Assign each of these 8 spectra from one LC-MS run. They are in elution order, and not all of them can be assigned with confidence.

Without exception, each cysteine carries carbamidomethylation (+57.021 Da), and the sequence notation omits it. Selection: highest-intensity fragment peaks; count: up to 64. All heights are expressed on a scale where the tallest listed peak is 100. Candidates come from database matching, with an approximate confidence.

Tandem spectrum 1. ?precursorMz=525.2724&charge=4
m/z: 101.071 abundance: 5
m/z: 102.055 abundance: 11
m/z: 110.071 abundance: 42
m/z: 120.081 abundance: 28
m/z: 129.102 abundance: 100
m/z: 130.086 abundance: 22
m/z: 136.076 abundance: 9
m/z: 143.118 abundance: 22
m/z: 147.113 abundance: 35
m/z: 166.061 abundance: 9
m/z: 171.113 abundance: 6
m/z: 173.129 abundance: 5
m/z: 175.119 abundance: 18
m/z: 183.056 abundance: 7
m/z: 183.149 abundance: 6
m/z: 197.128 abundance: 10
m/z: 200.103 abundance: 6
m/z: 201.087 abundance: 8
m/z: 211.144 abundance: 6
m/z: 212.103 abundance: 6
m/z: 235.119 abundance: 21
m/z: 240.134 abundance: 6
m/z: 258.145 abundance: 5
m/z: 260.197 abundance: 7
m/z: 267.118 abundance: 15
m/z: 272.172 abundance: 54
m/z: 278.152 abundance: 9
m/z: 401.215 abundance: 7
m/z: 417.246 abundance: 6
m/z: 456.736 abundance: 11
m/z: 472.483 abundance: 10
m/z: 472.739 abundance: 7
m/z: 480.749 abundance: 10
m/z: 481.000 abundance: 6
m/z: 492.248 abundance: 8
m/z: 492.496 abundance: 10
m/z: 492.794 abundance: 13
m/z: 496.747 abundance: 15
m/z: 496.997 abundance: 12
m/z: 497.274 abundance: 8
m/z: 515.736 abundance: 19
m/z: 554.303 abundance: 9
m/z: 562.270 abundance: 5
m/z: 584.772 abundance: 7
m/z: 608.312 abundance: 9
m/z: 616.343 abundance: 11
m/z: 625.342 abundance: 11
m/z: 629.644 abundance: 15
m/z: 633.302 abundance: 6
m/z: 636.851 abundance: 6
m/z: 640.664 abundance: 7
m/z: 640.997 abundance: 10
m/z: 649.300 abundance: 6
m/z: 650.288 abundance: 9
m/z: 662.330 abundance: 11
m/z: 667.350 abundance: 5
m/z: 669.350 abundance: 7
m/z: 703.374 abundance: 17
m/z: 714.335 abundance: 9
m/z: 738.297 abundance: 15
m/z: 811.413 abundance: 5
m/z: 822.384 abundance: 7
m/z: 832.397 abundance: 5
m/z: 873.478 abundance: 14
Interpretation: IPHEFHTSM[Oxidation]KGISSKEPR at M+1
Conf.: 0.75
Close rivals: none of these, 0.25
Ion assignments: 272.172 (y2) | 110.071 (immonium H) | 120.081 (immonium F) | 175.119 (y1) | 703.374 (y6) | 496.747 (y17^4+) | 629.644 (y16^3+) | 873.478 (y8) | 496.997 (y17^4+ isotope) | 616.343 (y5) | 102.055 (immonium E) | 472.483 (y16^4+) | 401.215 (y3) | 183.149 (a2) | 211.144 (b2) | 240.134 (internal GIS-H2O) | 258.145 (internal GIS)

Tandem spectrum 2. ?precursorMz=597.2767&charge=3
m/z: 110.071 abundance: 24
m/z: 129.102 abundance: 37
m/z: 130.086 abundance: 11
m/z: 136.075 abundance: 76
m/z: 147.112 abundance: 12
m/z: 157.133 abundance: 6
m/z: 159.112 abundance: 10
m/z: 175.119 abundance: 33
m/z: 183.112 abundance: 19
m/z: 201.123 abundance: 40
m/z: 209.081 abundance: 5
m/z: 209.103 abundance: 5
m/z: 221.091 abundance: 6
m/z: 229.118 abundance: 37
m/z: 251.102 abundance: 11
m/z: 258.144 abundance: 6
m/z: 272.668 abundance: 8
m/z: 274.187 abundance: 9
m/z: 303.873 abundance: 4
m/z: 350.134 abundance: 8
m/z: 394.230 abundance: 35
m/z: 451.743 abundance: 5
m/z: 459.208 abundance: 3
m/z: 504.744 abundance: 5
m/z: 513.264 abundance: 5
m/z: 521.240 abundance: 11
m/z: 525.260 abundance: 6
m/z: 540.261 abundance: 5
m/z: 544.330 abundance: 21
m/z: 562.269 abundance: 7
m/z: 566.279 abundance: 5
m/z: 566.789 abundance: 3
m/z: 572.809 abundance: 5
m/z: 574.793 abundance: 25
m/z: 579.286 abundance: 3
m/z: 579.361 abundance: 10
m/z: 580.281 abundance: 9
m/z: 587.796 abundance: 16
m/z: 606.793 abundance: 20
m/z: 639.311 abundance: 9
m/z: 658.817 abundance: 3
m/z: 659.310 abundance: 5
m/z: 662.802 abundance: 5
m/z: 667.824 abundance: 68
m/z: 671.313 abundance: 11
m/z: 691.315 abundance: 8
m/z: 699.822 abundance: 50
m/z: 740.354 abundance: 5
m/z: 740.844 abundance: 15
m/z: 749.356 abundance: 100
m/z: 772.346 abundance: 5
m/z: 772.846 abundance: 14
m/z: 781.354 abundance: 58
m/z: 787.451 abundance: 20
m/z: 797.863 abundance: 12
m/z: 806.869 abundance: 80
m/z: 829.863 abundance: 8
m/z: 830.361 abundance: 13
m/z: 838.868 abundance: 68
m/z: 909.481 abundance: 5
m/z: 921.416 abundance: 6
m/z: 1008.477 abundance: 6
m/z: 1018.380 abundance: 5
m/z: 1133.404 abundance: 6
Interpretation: IDYGEYM[Oxidation]DKN[Deamidated]NVRR
Conf.: 0.95
Chemical formula: C75H116N22O27S | Precursor error: -1.0 ppm | Bond coverage: 10 of 13
Ion assignments: 749.356 (y12-CH4SO^2+) | 806.869 (y13-CH4SO^2+) | 136.075 (immonium Y) | 667.824 (y11-CH4SO^2+) | 838.868 (y13^2+) | 781.354 (y12^2+) | 699.822 (y11^2+) | 201.123 (a2) | 229.118 (b2) | 394.230 (y6^2+) | 175.119 (y1) | 574.793 (y9-CH4SO^2+) | 544.330 (y4) | 787.451 (y6) | 606.793 (y9^2+) | 772.846 (y12-NH3^2+) | 830.361 (y13-NH3^2+) | 671.313 (y10^2+) | 521.240 (y12^3+) | 639.311 (y10-CH4SO^2+) | 272.668 (y4^2+) | 829.863 (y13-H2O^2+) | 691.315 (y11-NH3^2+) | 350.134 (internal YGE) | 525.260 (y8^2+) | 221.091 (internal YG) | 772.346 (y12-H2O^2+) | 662.802 (y10-NH3^2+) | 451.743 (y7^2+)

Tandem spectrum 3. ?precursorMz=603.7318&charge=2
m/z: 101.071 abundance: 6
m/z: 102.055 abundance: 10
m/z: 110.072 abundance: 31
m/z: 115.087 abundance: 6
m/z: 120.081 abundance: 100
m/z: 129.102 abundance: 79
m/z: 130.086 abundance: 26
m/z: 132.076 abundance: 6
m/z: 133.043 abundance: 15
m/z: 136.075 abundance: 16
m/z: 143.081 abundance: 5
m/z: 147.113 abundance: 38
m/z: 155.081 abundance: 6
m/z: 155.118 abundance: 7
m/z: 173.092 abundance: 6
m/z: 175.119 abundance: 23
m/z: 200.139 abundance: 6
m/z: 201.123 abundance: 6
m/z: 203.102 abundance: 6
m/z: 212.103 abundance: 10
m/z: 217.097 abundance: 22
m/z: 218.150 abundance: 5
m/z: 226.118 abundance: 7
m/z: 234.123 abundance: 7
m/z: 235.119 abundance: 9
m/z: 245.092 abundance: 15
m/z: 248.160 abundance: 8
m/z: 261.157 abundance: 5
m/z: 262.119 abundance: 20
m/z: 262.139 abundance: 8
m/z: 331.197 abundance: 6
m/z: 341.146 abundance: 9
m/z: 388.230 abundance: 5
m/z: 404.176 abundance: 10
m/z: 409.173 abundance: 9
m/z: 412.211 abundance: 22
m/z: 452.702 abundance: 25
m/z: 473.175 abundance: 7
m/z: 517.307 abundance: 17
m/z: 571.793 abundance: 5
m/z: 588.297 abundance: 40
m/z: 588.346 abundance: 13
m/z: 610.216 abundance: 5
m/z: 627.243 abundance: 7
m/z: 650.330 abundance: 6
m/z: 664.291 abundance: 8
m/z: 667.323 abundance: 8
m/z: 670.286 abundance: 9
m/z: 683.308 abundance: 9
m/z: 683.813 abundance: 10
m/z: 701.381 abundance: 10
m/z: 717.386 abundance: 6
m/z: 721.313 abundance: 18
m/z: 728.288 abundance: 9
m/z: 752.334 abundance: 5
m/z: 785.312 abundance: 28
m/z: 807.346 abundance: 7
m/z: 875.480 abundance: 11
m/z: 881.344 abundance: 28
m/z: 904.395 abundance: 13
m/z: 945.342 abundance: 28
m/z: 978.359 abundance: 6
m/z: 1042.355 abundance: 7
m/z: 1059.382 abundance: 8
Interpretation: FNCGTW[Dioxidation]M[Oxidation]DK
Conf.: 0.90
Chemical formula: C50H71N13O18S2 | Precursor error: +0.7 ppm | Bond coverage: 8 of 8
Ion assignments: 120.081 (immonium F) | 129.102 (y1-H2O) | 147.113 (y1) | 881.344 (y7-CH4SO) | 785.312 (y6) | 945.342 (y7) | 130.086 (y1-NH3) | 262.119 (b2) | 721.313 (y6-CH4SO) | 133.043 (immonium C(cam)) | 245.092 (b2-NH3) | 409.173 (y3) | 728.288 (y5) | 1059.382 (y8) | 262.139 (y2) | 664.291 (y5-CH4SO) | 627.243 (y4) | 234.123 (a2) | 473.175 (y7^2+) | 610.216 (y4-NH3)

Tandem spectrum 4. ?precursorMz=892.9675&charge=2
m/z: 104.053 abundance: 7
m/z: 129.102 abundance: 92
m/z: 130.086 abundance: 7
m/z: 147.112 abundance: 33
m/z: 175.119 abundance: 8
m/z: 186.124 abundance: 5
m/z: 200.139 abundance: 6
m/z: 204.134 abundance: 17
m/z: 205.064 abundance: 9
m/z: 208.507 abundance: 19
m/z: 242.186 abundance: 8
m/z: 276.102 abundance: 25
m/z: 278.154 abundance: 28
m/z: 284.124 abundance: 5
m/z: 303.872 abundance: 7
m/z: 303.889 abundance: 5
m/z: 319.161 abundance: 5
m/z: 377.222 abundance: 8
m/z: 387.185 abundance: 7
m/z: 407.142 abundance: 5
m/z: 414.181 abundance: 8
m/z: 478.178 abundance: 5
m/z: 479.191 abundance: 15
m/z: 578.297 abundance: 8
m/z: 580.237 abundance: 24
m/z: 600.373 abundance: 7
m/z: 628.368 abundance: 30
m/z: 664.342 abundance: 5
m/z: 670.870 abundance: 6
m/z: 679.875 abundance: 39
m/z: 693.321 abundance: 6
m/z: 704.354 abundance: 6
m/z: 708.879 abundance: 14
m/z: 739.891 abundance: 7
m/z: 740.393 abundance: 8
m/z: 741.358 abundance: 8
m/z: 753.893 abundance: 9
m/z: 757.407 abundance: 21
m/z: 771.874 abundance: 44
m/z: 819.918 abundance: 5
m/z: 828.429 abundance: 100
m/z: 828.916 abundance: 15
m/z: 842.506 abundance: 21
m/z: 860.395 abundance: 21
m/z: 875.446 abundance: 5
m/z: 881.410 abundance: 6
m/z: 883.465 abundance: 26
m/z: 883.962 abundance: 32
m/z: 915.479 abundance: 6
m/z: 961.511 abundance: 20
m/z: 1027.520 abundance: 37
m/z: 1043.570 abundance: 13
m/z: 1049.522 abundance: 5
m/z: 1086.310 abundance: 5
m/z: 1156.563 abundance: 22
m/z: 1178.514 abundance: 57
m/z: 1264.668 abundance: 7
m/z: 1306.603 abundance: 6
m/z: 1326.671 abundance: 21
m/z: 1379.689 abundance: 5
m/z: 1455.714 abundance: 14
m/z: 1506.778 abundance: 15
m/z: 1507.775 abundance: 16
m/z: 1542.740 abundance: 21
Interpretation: KLSEGLEGTKYSNVMK at M+1
Conf.: 0.99
Chemical formula: C77H130N20O26S | Bond coverage: 11 of 15
Ion assignments: 129.102 (y1-H2O) | 771.874 (y14^2+) | 1027.520 (y9) | 147.112 (y1) | 883.962 (prec-H2O^2+ isotope) | 628.368 (b6) | 278.154 (y2) | 883.465 (prec-H2O^2+) | 1156.563 (y10) | 1542.740 (y14) | 757.407 (b7) | 1326.671 (y12) | 1507.775 (b14 isotope) | 1506.778 (b14) | 1455.714 (y13) | 1043.570 (b10) | 753.893 (b14^2+) | 242.186 (b2) | 377.222 (y3) | 741.358 (y6) | 578.297 (y5) | 130.086 (y1-NH3) | 387.185 (internal LSEG) | 600.373 (a6) | 104.053 (immonium M) | 915.479 (b9) | 704.354 (b13^2+)

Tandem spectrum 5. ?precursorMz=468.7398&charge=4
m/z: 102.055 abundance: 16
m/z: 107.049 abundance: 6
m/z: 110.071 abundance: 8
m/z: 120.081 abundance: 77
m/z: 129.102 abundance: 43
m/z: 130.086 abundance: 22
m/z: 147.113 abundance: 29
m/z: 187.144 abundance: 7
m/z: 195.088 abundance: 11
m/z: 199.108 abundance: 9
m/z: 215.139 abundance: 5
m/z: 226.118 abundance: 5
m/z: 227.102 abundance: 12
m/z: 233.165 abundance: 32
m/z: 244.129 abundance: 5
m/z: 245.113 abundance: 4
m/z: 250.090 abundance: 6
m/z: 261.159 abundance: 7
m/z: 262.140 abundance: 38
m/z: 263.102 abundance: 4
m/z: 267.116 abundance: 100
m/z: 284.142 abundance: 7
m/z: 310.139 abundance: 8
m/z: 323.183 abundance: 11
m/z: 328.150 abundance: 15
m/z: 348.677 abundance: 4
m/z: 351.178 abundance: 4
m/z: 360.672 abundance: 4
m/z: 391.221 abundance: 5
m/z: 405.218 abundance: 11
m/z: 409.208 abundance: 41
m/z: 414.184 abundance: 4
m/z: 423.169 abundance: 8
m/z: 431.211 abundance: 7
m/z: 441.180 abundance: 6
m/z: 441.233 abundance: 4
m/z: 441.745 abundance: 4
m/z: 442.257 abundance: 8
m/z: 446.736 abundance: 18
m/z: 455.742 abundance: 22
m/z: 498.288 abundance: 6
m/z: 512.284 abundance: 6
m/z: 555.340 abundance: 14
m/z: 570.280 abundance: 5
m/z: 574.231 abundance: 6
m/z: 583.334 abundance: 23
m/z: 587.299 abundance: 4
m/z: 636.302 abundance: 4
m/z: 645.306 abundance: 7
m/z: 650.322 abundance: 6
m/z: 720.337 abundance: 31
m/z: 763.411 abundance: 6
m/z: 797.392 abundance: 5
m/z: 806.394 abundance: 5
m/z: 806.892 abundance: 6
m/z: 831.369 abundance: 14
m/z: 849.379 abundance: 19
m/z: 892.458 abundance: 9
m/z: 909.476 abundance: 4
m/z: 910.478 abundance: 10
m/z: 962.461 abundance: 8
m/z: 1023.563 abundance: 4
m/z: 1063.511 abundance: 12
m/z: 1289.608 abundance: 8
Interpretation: no reliable match

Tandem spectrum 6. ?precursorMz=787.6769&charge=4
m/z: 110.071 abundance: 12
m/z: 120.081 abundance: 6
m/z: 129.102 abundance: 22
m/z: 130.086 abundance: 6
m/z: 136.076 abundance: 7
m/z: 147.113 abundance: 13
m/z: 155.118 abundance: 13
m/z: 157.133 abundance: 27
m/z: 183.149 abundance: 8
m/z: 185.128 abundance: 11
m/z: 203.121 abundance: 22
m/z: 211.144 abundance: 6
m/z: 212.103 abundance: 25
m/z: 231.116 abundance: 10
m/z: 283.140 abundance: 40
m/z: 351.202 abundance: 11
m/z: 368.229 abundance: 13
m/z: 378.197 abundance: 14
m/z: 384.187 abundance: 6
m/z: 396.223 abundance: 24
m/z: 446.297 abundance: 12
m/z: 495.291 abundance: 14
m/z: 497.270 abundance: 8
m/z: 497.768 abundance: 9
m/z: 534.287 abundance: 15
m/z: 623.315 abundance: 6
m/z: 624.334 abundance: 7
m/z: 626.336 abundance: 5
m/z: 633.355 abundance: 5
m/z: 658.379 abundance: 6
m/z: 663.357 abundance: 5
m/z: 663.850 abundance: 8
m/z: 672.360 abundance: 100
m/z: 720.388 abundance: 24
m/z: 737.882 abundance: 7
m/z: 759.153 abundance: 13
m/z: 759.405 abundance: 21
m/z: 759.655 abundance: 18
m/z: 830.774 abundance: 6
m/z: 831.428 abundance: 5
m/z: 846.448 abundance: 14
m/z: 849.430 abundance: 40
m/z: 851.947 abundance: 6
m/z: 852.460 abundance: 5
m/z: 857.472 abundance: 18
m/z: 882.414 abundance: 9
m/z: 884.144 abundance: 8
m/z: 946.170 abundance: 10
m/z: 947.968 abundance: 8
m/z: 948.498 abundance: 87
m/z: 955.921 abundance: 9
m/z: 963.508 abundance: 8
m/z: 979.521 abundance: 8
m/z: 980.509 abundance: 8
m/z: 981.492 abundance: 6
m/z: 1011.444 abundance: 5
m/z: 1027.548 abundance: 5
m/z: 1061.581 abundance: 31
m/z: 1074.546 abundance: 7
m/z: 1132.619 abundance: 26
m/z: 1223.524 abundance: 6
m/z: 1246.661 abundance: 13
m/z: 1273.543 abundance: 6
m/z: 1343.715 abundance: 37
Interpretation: LPTGQISGPEIKGGLKGSEVGFHGAAPDISVK at M+1
Conf.: 0.90
Chemical formula: C140H228N38O44 | Bond coverage: 12 of 31
Ion assignments: 129.102 (y1-H2O) | 759.405 (y31^4+ isotope) | 857.472 (y9) | 759.655 (y31^4+ 2nd isotope) | 846.448 (y26^3+) | 759.153 (y31^4+) | 147.113 (y1) | 446.297 (y4) | 110.071 (immonium H) | 351.202 (b4-H2O) | 497.768 (y10^2+) | 497.270 (b5) | 884.144 (y27^3+) | 183.149 (a2) | 963.508 (y20^2+) | 980.509 (b10) | 979.521 (y30^3+) | 130.086 (y1-NH3) | 120.081 (immonium F) | 211.144 (b2) | 658.379 (y6) | 1027.548 (y21^2+)

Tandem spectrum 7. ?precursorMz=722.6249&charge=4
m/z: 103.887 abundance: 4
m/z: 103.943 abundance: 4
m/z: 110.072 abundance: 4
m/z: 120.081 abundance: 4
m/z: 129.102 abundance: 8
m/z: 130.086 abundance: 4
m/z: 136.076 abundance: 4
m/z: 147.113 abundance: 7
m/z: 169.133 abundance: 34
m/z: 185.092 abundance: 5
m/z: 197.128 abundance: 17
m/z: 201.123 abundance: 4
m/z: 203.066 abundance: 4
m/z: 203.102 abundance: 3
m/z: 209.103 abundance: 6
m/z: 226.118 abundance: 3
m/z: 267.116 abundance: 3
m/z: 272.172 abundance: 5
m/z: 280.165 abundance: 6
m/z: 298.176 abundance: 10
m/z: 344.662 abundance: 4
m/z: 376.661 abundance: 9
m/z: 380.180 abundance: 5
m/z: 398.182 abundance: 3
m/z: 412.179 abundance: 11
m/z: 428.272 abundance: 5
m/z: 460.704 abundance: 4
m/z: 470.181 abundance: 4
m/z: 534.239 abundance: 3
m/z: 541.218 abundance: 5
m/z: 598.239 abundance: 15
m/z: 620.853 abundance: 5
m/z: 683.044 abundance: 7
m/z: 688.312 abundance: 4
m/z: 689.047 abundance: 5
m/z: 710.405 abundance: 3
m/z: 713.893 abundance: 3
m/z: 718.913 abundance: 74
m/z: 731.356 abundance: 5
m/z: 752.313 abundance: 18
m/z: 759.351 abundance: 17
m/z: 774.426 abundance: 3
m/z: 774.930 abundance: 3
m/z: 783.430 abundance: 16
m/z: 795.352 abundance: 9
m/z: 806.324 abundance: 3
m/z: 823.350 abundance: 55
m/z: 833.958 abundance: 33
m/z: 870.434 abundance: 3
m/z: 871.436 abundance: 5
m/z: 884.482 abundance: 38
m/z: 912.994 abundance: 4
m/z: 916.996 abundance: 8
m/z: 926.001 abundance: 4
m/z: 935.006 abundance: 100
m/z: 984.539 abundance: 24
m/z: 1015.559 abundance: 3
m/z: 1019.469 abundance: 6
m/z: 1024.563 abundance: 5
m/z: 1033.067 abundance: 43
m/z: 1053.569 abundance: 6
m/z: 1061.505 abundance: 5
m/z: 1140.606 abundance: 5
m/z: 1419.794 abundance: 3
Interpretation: AHNM[Oxidation]AGPGAPVTTTEPVTVQEILQ[Deamidated]RPR
Conf.: 0.50
Close rivals: AHNM[Oxidation]AGPGAPVTTTEPVTVQ[Deamidated]EILQRPR, 0.45
Localization is not certain.
Ion assignments under the best match: 935.006 (y16^2+) | 718.913 (y12^2+) | 823.350 (b9) | 1033.067 (y18^2+) | 884.482 (y15^2+) | 169.133 (internal PV-CO) | 833.958 (y14^2+) | 984.539 (y17^2+) | 752.313 (b8) | 197.128 (internal PV) | 759.351 (b9-CH4SO) | 783.430 (y13^2+) | 598.239 (b6) | 412.179 (b9^2+) | 298.176 (internal PVT) | 376.661 (b8^2+) | 795.352 (a9) | 280.165 (internal PVT-H2O) | 209.103 (b2) | 1019.469 (b11) | 272.172 (y2) | 689.047 (y18^3+) | 541.218 (b5) | 620.853 (y10^2+) | 428.272 (y3) | 185.092 (internal TT-H2O) | 926.001 (y16-H2O^2+) | 460.704 (b10^2+) | 688.312 (b8-CH4SO) | 470.181 (b4) | 110.072 (immonium H) | 201.123 (internal VT) | 203.102 (internal TT) | 806.324 (b9-NH3) | 774.930 (y13-H2O^2+ isotope) | 1419.794 (y12-NH3) | 534.239 (b6-CH4SO) | 226.118 (internal AGP) | 710.405 (y12-NH3^2+) | 774.426 (y13-H2O^2+)

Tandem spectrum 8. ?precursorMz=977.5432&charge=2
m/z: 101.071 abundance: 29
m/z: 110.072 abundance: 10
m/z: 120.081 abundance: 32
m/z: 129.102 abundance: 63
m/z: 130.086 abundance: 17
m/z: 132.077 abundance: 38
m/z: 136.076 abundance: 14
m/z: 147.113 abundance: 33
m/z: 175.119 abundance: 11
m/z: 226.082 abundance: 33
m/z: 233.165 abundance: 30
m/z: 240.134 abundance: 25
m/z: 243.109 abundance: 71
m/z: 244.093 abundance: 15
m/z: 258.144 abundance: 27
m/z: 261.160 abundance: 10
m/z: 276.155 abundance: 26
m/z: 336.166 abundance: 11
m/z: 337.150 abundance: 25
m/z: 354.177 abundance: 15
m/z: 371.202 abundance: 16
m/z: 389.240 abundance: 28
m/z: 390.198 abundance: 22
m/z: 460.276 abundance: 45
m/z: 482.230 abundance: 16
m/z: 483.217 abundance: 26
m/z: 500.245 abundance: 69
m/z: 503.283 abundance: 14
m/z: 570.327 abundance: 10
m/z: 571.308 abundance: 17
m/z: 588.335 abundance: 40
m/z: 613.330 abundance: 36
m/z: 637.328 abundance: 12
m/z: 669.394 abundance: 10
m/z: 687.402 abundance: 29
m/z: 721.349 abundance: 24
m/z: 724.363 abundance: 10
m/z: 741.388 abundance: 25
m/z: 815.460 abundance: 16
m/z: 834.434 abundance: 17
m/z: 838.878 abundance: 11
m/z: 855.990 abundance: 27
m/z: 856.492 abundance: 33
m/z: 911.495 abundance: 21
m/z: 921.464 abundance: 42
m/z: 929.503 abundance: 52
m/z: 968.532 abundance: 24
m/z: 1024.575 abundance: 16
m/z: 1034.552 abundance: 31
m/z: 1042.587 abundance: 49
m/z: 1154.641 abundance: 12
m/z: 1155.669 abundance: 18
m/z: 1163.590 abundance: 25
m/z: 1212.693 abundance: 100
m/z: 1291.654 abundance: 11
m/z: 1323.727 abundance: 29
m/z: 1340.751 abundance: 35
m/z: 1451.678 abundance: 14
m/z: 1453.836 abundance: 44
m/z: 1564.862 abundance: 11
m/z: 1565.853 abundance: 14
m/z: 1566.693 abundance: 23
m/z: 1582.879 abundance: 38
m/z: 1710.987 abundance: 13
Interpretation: NQKELQGLLNQVQALEK at M+1
Conf.: 0.99
Chemical formula: C84H145N25O28 | Bond coverage: 15 of 16
Ion assignments: 1212.693 (y11) | 243.109 (b2) | 500.245 (b4) | 129.102 (y1-H2O) | 929.503 (y8) | 1042.587 (y9) | 460.276 (y4) | 1453.836 (y13) | 588.335 (y5) | 1582.879 (y14) | 613.330 (b5) | 1340.751 (y12) | 856.492 (y15^2+ isotope) | 226.082 (b2-NH3) | 147.113 (y1) | 1323.727 (y12-NH3) | 687.402 (y6) | 101.071 (immonium Q) | 389.240 (y3) | 855.990 (y15^2+) | 258.144 (y2-H2O) | 276.155 (y2) | 483.217 (b4-NH3) | 741.388 (b6) | 968.532 (prec-NH3^2+) | 911.495 (b8) | 1155.669 (y10) | 130.086 (y1-NH3) | 571.308 (y5-NH3) | 482.230 (b4-H2O) | 815.460 (y7) | 1024.575 (b9) | 371.202 (b3) | 354.177 (b3-NH3) | 1565.853 (y14-NH3) | 1710.987 (y15) | 570.327 (y5-H2O) | 724.363 (b6-NH3) | 669.394 (y6-H2O)

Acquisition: The sample originates from Homo sapiens. Peptides were produced with trypsin as the protease. The instrument in this experiment was Q Exactive; ions were fragmented by HCD.